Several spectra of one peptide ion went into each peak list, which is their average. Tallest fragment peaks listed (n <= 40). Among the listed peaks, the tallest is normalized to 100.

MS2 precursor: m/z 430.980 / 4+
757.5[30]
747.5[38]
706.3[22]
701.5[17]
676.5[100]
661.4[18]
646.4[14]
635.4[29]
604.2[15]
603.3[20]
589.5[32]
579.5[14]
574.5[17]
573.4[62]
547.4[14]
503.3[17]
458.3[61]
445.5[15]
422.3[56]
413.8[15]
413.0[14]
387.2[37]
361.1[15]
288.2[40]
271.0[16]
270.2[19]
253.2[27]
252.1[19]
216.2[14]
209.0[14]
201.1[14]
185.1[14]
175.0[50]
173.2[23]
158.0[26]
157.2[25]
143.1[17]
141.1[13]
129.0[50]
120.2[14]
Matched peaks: y1 +R = 175.0; y2 +L = 288.2; y3 +V = 387.2; y4 +A = 458.3; y5 +D = 573.4; y6 +K = 701.5; b2 +IR = 270.2; b5 +FEG = 603.3; b11+++ = 422.3; b2-H2O = 252.1; b2-NH3 = 253.2; y8++ or b12+++ = 445.5; imm F = 120.2; y5 iso1 = 574.5
Candidate: IRFEGNDTSKDAVLR (firm, 99%)
Formula: C73H121N23O25 | Intensity explained: 42% | Cleavages seen: 8 of 14 | Protein match: Outer membrane protein assembly factor BamA (bamA, P0A940) | Order not fixed by the main ion series: I1-R2, F3-G5, N6-S9

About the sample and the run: Taxonomy: Escherichia coli. Ion dissociation was performed by HCD. Expect fragment mass errors of up to 0.5 m/z.